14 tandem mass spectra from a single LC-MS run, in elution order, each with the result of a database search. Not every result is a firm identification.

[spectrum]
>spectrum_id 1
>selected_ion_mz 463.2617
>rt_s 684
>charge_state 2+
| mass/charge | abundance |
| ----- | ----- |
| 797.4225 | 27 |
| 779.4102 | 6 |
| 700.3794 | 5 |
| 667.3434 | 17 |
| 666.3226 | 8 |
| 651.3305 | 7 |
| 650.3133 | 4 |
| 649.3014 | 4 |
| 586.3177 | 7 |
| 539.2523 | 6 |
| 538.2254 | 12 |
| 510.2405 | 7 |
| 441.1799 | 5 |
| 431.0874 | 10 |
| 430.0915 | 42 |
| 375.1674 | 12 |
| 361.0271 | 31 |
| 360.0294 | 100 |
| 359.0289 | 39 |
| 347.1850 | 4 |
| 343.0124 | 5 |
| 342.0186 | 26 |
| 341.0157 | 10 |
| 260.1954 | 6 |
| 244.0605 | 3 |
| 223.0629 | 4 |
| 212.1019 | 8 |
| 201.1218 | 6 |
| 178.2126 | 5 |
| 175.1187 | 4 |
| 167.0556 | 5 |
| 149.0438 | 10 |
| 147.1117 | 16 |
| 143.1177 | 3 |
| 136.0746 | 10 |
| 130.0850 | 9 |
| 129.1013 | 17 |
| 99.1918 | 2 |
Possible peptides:
- KPNYYIK 0.98
Annotated peaks:
| m/z | ion |
|---|---|
| 797.4225 | y6 |
| 129.1013 | y1-H2O |
| 147.1117 | y1 |
| 136.0746 | immonium Y |
| 130.0850 | y1-NH3 |
| 666.3226 | b5 |
| 586.3177 | y4 |
| 260.1954 | y2 |
| 779.4102 | b6 |
| 700.3794 | y5 |
| 649.3014 | b5-NH3 |

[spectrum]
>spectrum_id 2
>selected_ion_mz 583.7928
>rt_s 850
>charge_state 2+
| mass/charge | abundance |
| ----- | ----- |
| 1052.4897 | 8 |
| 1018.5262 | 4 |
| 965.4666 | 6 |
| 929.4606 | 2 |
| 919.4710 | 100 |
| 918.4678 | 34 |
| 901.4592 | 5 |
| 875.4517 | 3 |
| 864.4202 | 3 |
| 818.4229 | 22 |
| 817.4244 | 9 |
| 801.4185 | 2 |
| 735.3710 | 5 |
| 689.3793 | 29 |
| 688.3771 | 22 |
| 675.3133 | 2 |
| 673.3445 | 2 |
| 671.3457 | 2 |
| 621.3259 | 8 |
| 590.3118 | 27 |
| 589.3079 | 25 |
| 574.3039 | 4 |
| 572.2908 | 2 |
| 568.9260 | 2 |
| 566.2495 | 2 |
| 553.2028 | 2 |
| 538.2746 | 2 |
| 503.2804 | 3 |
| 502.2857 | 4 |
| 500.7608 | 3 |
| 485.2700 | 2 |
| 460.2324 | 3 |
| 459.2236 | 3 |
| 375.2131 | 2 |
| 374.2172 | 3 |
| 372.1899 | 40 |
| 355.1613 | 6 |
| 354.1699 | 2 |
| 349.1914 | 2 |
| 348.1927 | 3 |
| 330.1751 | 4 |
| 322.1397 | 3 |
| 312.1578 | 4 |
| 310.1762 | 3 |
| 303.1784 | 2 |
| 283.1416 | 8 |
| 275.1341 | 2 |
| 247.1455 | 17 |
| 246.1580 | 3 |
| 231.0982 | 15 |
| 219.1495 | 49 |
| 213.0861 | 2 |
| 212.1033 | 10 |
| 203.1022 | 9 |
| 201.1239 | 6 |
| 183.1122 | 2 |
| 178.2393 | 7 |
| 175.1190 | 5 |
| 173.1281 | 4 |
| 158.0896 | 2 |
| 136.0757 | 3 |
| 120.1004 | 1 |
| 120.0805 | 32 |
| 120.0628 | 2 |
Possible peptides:
- ISTENPDVYK picked at isotope +1 0.90
Annotated peaks:
| m/z | ion |
|---|---|
| 1052.4897 | y9 |
| 621.3259 | y5 |
| 201.1239 | b2 |
| 965.4666 | y8 |
| 735.3710 | y6 |
| 173.1281 | a2 |
| 864.4202 | y7 |
| 310.1762 | y2 |
| 136.0757 | immonium Y |
| 183.1122 | b2-H2O |

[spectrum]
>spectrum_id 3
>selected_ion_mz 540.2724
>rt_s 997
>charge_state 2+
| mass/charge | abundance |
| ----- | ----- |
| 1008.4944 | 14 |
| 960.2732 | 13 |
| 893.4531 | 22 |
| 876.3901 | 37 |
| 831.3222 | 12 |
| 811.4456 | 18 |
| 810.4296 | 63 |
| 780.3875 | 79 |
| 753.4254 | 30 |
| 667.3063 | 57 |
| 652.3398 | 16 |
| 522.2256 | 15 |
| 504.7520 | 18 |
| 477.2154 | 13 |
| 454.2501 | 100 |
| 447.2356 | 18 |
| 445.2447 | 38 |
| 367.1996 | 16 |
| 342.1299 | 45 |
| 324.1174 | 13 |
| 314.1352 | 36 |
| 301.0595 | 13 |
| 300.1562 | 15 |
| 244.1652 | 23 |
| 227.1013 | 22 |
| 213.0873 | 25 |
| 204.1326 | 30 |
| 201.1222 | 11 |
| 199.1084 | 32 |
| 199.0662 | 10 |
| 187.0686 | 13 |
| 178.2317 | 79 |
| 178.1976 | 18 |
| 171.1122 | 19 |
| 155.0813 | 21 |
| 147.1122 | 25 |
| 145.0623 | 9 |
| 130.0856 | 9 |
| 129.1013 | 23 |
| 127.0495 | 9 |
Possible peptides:
- ADILTQPDGK with a sodium ion in place of a proton (+21.982 Da); the site is not settled 0.90
Annotated peaks:
| m/z | ion |
|---|---|
| 780.3875 | y7 |
| 667.3063 | y6 |
| 876.3901 | b8 |
| 204.1326 | y2 |
| 147.1122 | y1 |
| 129.1013 | y1-H2O |
| 893.4531 | y8 |
| 447.2356 | y8++ |
| 504.7520 | y9++ |
| 300.1562 | b3 |
| 1008.4944 | y9 |
| 324.1174 | y3-NH3 |
| 187.0686 | b2 |
| 130.0856 | y1-NH3 |

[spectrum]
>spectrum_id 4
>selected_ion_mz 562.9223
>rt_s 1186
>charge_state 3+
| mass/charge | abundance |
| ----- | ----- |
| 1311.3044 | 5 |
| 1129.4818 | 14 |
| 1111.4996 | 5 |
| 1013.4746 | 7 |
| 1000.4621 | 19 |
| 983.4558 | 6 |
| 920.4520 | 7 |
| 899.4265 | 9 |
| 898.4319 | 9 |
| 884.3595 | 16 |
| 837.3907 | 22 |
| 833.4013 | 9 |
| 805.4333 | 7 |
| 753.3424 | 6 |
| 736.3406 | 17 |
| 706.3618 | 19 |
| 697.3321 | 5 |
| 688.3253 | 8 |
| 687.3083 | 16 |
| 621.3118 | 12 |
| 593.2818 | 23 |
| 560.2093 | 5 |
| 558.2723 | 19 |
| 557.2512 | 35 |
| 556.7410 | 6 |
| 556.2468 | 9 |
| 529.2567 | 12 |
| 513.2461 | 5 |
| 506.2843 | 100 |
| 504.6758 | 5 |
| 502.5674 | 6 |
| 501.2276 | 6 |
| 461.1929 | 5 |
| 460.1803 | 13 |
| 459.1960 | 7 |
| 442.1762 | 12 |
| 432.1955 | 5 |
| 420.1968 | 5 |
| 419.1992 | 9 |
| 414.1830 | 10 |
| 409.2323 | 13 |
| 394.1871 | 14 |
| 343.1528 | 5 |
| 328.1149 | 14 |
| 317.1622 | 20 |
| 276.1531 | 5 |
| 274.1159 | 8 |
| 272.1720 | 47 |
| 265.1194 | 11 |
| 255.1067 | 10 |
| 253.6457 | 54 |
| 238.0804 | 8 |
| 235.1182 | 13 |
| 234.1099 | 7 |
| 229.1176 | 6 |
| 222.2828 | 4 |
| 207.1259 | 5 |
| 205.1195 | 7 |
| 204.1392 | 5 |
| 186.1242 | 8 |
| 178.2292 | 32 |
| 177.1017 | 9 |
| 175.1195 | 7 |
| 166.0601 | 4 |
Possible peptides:
- GFS[Dehydrated]ANVEYTDDPHPR 0.65
- GFSANVE[Dehydrated]YTDDPHPR 0.15
- other 0.20
Annotated peaks for the leading candidate:
| m/z | ion |
|---|---|
| 506.2843 | y4 |
| 253.6457 | y4++ |
| 272.1720 | y2 |
| 557.2512 | precursor-NH3+++ |
| 837.3907 | y7 |
| 1000.4621 | y8 |
| 558.2723 | b6 |
| 736.3406 | y6 |
| 687.3083 | b7 |
| 1129.4818 | y9 |
| 328.1149 | DDP internal |
| 235.1182 | PH internal |
| 409.2323 | y3 |
| 442.1762 | b5-NH3 |
| 621.3118 | y5 |
| 265.1194 | YT internal |
| 419.1992 | y7++ |
| 556.2468 | y9-H2O++ |
| 177.1017 | a2 |
| 274.1159 | b3 |
| 459.1960 | b5 |
| 175.1195 | y1 |
| 205.1195 | y3++ |
| 556.7410 | y9-NH3++ |
| 229.1176 | VE internal |
| 1111.4996 | y9-H2O |
| 207.1259 | PH-CO internal |

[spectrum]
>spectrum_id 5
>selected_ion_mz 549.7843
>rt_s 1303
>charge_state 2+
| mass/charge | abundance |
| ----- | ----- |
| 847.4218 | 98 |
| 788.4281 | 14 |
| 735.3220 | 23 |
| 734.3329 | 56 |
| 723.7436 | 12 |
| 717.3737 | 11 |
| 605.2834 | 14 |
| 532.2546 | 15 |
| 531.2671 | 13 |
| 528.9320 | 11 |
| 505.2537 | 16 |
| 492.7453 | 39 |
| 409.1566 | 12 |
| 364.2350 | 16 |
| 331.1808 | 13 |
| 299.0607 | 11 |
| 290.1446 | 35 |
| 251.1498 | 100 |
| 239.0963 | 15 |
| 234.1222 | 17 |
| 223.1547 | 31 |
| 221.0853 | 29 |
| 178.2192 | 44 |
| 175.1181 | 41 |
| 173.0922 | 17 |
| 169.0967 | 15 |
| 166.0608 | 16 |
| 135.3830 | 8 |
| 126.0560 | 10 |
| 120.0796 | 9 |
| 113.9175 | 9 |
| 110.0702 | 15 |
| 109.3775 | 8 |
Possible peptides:
- LHIELSDDR picked at isotope +1 0.99
Annotated peaks:
| m/z | ion |
|---|---|
| 251.1498 | b2 |
| 847.4218 | y7 |
| 734.3329 | y6 |
| 175.1181 | y1 |
| 492.7453 | y8++ |
| 290.1446 | y2 |
| 223.1547 | a2 |
| 364.2350 | b3 |
| 110.0702 | immonium H |
| 605.2834 | y5 |

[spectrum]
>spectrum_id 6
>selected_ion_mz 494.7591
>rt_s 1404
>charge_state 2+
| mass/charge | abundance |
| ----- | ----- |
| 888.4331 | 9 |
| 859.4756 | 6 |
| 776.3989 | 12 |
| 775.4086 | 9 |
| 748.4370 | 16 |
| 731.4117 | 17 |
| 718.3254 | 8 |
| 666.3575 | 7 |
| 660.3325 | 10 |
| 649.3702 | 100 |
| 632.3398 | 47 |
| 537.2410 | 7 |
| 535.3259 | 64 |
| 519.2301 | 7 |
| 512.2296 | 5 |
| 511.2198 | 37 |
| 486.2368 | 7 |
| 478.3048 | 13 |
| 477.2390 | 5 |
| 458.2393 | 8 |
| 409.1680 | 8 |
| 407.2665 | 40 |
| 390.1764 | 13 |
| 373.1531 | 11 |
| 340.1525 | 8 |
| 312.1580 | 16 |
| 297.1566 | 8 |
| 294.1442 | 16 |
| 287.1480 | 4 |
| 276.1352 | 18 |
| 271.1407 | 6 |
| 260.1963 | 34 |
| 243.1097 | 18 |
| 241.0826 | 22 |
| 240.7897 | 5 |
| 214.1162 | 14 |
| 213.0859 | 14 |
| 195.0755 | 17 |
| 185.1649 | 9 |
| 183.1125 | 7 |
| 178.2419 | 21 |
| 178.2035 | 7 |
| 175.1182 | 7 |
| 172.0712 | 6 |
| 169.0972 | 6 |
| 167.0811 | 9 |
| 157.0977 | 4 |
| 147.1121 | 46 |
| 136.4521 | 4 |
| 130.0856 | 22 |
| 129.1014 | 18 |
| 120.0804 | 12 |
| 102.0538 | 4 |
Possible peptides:
- EE[Dehydrated]VNGAFLK 0.45
- E[Dehydrated]EVNGAFLK 0.40
Annotated peaks for the leading candidate:
| m/z | ion |
|---|---|
| 649.3702 | y6 |
| 535.3259 | y5 |
| 632.3398 | y6-NH3 |
| 147.1121 | y1 |
| 407.2665 | y3 |
| 511.2198 | b5 |
| 260.1963 | y2 |
| 241.0826 | b2 |
| 130.0856 | y1-NH3 |
| 276.1352 | GAF internal |
| 129.1014 | y1-H2O |
| 243.1097 | NGA internal |
| 731.4117 | y7-NH3 |
| 312.1580 | a3 |
| 748.4370 | y7 |
| 213.0859 | a2 |
| 478.3048 | y4 |
| 390.1764 | NGAF internal |
| 120.0804 | immonium F |
| 340.1525 | b3 |
| 859.4756 | y8 |
| 271.1407 | VNG internal |
| 172.0712 | NG internal |
| 102.0538 | a1 |

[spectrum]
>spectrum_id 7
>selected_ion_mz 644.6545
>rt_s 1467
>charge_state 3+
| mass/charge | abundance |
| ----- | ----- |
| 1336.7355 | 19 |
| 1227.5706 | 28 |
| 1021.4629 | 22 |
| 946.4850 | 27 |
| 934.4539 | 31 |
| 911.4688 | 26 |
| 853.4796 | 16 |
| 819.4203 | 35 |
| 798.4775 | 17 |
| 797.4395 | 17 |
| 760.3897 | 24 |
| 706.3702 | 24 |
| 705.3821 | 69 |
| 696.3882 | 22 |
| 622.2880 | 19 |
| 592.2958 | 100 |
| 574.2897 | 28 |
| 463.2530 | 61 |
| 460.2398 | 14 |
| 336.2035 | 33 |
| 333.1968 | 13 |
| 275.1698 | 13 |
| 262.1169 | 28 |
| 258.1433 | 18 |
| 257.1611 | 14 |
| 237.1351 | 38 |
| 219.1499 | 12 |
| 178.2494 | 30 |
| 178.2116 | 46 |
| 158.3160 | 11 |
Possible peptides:
- GGFVVHVTNSN[Deamidated]NIESTQK 0.70
- GGFVVHVTNSNN[Deamidated]IESTQK 0.25
Annotated peaks for the leading candidate:
| m/z | ion |
|---|---|
| 592.2958 | y5 |
| 705.3821 | y6 |
| 463.2530 | y4 |
| 237.1351 | VH internal |
| 819.4203 | y7 |
| 336.2035 | VVH internal |
| 934.4539 | y8 |
| 574.2897 | y5-H2O |
| 1227.5706 | b12 |
| 262.1169 | b3 |
| 911.4688 | b9 |
| 1021.4629 | y9 |
| 696.3882 | b7 |
| 258.1433 | y2-NH3 |
| 797.4395 | b8 |
| 257.1611 | y2-H2O |
| 275.1698 | y2 |

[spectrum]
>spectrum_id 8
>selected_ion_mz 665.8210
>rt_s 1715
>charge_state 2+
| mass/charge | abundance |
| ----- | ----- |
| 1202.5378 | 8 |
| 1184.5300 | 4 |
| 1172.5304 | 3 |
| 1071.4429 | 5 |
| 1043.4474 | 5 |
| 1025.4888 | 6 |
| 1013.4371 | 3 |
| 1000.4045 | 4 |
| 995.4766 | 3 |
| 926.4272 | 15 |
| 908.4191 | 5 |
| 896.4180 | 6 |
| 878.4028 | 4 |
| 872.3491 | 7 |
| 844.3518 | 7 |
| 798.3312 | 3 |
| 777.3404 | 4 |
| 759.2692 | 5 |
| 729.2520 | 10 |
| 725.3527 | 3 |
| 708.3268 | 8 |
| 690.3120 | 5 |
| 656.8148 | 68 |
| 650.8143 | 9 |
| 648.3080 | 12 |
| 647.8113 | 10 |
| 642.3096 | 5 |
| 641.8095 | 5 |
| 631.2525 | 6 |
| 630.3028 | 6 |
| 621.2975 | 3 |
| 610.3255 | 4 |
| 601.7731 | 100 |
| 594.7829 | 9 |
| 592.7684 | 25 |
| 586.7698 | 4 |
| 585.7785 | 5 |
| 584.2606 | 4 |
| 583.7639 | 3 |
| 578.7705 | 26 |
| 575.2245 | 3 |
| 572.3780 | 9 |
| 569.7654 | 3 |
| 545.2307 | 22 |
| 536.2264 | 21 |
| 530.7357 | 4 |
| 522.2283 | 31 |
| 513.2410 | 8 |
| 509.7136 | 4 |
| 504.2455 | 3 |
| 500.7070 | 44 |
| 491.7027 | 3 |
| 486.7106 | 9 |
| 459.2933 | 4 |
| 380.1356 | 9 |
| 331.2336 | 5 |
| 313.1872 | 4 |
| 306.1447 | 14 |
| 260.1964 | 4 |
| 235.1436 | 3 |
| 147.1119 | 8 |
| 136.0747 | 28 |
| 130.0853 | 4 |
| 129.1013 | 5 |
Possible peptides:
- AAYVGGSDLQALK with a calcium ion in place of two protons (+37.947 Da) (unlocalised) 0.90
Annotated peaks:
| m/z | ion |
|---|---|
| 656.8148 | precursor-H2O++ |
| 136.0747 | immonium Y |
| 926.4272 | y9 |
| 306.1447 | b3 |
| 594.7829 | y11++ |
| 572.3780 | y5 |
| 708.3268 | y6-NH3 |
| 147.1119 | y1 |
| 872.3491 | b9 |
| 844.3518 | a9 |
| 1025.4888 | y10 |
| 630.3028 | y12++ |
| 908.4191 | y9-H2O |
| 129.1013 | y1-H2O |
| 585.7785 | y11-H2O++ |
| 331.2336 | y3 |
| 759.2692 | b8 |
| 1071.4429 | b11 |
| 1043.4474 | a11 |
| 260.1964 | y2 |
| 130.0853 | y1-NH3 |
| 313.1872 | LQA internal |
| 1000.4045 | b10 |
| 459.2933 | y4 |
| 1184.5300 | b12 |
| 504.2455 | y10-H2O++ |
| 725.3527 | y6 |
| 621.2975 | y12-H2O++ |

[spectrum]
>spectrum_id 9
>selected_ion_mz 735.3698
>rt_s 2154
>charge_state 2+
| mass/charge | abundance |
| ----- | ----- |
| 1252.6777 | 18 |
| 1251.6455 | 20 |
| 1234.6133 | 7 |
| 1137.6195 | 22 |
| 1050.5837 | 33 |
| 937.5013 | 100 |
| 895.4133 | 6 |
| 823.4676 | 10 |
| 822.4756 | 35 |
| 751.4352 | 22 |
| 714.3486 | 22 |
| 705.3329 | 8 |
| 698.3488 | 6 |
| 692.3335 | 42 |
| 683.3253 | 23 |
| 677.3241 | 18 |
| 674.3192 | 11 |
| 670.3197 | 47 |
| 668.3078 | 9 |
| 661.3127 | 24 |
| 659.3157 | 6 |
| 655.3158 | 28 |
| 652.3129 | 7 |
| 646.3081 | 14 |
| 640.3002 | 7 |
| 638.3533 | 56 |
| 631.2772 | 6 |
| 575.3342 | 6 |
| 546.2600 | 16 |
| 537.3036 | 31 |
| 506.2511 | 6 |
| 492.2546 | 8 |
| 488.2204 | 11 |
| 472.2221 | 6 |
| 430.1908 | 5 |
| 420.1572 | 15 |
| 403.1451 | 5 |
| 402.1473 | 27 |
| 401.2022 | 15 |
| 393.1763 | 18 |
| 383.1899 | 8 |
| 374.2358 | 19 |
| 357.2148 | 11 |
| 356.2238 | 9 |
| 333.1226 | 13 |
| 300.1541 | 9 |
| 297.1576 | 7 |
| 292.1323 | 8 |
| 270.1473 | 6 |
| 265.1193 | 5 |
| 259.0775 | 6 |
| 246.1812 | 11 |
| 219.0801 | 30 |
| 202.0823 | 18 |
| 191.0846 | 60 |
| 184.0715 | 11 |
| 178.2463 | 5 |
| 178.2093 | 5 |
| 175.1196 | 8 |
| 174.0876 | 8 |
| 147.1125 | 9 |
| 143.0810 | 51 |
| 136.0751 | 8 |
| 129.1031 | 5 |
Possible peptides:
- SMNSIDAITYQVK 0.99
Annotated peaks:
| m/z | ion |
|---|---|
| 937.5013 | y8 |
| 191.0846 | a2 |
| 638.3533 | y5 |
| 822.4756 | y7 |
| 1050.5837 | y9 |
| 537.3036 | y4 |
| 219.0801 | b2 |
| 402.1473 | b4-H2O |
| 1137.6195 | y10 |
| 751.4352 | y6 |
| 1251.6455 | y11 |
| 374.2358 | y3 |
| 202.0823 | NS internal |
| 393.1763 | TYQ internal |
| 420.1572 | b4 |
| 401.2022 | DAIT internal |
| 333.1226 | b3 |
| 184.0715 | NS-H2O internal |
| 246.1812 | y2 |
| 357.2148 | y3-NH3 |
| 147.1125 | y1 |
| 300.1541 | IDA internal |
| 136.0751 | immonium Y |
| 174.0876 | NS-CO internal |
| 265.1193 | TY internal |
| 129.1031 | y1-H2O |
| 430.1908 | NSID internal |

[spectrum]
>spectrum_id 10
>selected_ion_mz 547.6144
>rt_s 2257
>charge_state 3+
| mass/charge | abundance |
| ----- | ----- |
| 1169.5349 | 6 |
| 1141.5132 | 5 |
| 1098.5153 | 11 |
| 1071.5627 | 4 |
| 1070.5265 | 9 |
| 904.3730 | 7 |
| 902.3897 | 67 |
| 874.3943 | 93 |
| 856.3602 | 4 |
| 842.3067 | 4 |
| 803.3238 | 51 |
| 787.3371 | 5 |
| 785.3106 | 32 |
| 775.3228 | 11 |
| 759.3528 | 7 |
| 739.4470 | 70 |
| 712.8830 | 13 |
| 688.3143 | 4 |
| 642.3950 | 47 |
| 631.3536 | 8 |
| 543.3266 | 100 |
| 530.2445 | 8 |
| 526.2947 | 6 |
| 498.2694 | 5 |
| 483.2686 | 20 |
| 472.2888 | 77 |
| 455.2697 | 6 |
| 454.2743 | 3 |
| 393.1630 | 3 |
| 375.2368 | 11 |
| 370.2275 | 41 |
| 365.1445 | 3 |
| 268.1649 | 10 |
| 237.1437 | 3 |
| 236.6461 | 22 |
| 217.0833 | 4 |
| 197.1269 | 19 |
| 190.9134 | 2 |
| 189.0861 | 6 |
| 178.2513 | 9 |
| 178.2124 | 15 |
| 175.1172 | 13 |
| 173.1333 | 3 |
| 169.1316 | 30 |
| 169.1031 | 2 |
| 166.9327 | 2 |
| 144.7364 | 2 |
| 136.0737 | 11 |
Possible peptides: no confident match

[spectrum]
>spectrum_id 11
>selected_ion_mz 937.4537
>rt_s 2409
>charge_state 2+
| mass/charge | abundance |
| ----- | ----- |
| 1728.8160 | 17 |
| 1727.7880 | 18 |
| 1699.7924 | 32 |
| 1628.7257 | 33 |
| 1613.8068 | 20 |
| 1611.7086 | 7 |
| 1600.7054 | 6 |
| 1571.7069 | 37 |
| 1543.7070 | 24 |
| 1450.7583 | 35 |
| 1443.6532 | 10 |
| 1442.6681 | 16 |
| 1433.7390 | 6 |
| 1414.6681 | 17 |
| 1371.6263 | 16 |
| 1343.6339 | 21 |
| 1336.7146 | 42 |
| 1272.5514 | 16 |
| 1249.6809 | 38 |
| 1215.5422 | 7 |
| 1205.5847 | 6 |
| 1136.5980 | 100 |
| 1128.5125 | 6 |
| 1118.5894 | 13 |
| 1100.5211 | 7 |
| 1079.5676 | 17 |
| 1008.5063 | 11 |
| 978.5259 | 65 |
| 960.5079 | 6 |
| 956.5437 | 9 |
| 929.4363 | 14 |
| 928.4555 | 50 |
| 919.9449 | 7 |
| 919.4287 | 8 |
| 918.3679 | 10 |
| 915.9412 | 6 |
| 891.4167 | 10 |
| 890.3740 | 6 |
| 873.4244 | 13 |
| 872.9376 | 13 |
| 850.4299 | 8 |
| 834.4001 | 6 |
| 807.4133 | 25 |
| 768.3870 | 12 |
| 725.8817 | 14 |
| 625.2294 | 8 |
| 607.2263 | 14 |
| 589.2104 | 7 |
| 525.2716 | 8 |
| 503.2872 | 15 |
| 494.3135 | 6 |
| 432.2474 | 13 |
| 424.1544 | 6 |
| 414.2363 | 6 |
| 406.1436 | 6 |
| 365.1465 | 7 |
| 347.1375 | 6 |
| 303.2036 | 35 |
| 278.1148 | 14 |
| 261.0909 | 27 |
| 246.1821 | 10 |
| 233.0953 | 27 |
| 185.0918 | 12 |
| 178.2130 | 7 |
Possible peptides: not identified

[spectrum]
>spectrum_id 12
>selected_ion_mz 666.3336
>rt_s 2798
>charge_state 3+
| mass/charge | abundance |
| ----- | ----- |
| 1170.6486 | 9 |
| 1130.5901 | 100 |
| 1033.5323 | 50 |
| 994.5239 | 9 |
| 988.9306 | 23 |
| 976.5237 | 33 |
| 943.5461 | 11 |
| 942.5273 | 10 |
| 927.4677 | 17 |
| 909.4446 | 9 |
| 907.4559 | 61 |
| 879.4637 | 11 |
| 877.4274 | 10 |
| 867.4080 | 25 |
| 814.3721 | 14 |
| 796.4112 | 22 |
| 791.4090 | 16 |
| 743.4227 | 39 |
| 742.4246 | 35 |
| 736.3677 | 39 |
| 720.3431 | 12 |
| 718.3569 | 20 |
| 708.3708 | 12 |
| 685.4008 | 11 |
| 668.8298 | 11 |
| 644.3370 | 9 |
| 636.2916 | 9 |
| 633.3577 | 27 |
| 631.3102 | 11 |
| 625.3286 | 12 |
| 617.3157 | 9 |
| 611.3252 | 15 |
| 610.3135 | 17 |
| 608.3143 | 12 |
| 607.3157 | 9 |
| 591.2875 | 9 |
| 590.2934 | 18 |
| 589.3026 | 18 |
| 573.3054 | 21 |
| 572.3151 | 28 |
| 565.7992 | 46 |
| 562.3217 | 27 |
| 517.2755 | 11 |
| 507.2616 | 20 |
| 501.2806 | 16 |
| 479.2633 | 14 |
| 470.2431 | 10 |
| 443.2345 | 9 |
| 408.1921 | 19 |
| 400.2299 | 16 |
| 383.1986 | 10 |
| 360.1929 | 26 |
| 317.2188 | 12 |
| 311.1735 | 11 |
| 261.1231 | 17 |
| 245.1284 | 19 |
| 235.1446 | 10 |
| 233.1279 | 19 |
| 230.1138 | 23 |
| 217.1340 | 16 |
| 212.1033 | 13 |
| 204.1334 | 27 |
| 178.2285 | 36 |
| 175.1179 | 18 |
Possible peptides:
- FPYVTQMPGPT[Dehydrated]YASSAIGK 0.85
- other 0.15
Annotated peaks:
| m/z | ion |
|---|---|
| 1130.5901 | y12 |
| 1033.5323 | y11 |
| 565.7992 | y12++ |
| 736.3677 | b6 |
| 976.5237 | y10 |
| 204.1334 | y2 |
| 633.3577 | y7 |
| 562.3217 | y6 |
| 360.1929 | PYV internal |
| 867.4080 | b7 |
| 230.1138 | TQ internal |
| 796.4112 | y8 |
| 507.2616 | b4 |
| 718.3569 | b6-H2O |
| 245.1284 | b2 |
| 408.1921 | b3 |
| 233.1279 | PY-CO internal |
| 590.2934 | b5-H2O |
| 589.3026 | PYVTQ internal |
| 261.1231 | PY internal |
| 217.1340 | a2 |
| 479.2633 | a4 |
| 212.1033 | TQ-H2O internal |
| 608.3143 | b5 |
| 720.3431 | PYVTQM internal |
| 708.3708 | a6 |
| 317.2188 | y3 |
| 879.4637 | y9 |
| 631.3102 | y13++ |
| 517.2755 | y11++ |

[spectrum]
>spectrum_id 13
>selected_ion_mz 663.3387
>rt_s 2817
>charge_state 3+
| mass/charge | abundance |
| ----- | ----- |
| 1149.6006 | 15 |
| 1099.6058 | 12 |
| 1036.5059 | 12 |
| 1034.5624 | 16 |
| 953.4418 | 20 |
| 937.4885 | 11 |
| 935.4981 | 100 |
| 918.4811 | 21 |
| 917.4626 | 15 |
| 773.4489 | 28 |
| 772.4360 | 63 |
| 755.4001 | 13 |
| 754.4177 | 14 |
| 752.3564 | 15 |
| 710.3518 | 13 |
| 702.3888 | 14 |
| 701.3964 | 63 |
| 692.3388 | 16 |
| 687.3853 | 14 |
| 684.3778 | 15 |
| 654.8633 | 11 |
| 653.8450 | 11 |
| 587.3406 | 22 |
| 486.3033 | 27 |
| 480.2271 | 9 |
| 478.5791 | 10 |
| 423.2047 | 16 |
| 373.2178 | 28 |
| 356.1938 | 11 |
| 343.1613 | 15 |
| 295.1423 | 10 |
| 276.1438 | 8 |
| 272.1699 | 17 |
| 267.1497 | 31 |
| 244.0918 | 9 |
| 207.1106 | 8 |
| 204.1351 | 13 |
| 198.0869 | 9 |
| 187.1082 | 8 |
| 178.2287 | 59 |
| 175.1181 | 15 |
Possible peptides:
- FFQSTVQDLYANTLSPR picked at isotope +1 0.99
Annotated peaks:
| m/z | ion |
|---|---|
| 267.1497 | a2 |
| 953.4418 | b8 |
| 272.1699 | y2 |
| 423.2047 | b3 |
| 1034.5624 | y9 |
| 692.3388 | b6-H2O |
| 1149.6006 | y10 |
| 343.1613 | VQD internal |
| 175.1181 | y1 |
| 687.3853 | y6 |
| 710.3518 | b6 |
| 295.1423 | b2 |

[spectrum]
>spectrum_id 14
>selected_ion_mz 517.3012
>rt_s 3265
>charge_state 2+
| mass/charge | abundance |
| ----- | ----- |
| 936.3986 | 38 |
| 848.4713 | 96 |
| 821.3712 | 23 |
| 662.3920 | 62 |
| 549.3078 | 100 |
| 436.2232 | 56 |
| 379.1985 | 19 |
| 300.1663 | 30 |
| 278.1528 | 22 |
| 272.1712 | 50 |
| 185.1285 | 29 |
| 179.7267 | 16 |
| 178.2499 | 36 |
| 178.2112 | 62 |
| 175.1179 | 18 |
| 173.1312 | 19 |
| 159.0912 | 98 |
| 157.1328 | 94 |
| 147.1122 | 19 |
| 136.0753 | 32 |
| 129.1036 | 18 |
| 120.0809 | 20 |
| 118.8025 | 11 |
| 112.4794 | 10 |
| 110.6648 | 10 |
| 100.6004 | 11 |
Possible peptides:
- ALWILGTMK picked at isotope +1 0.99
Annotated peaks:
| m/z | ion |
|---|---|
| 549.3078 | y5 |
| 159.0912 | immonium W |
| 848.4713 | y7 |
| 157.1328 | a2 |
| 662.3920 | y6 |
| 436.2232 | y4 |
| 185.1285 | b2 |
| 278.1528 | y2 |
| 379.1985 | y3 |
| 147.1122 | y1 |
| 129.1036 | y1-H2O |

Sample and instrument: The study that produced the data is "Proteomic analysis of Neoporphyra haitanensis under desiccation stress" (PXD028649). Sample organism: Pyropia haitanensis. Recorded for this sample: material: thalli; treatment: desiccation to 5% relative water content. Proteolysis: trypsin. Run on Orbitrap Fusion Lumos, fragmented with HCD.